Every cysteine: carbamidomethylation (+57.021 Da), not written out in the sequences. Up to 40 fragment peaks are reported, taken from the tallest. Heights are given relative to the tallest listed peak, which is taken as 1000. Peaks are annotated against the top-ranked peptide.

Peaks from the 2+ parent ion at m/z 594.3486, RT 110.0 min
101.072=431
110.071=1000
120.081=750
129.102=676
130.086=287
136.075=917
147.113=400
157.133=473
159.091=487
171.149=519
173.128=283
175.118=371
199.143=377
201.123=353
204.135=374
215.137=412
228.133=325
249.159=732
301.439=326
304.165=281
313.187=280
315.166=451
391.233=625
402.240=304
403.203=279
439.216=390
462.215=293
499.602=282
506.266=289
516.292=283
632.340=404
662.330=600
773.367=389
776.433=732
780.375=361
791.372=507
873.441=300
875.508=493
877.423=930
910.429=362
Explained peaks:
175.12	y1 +R
403.20	y4 +GGN
516.29	y5 +L
776.43	y7 +FL
875.51	y8 +V
313.19	b3 +AIQ
157.13	a2
101.07	immonium Q
120.08	immonium F
Candidates: {"AIQVFLLGGNR": "99%"}
Molecular formula: C54H90N16O14
Theoretical neutral mass: 1186.6822 Da
Precursor error: +0.3 ppm
Share of listed intensity explained: 22%
Bond coverage: 5 of 10
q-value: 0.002
Observed mass: 1186.683 Da
Order taken from the database: A1-Q3, F5-L6, G8-N10

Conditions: The sample was sourced from Sus scrofa domesticus. Peptides were generated by digestion with trypsin. Mass spectrometer: Q Exactive HF. Fragmentation method: HCD.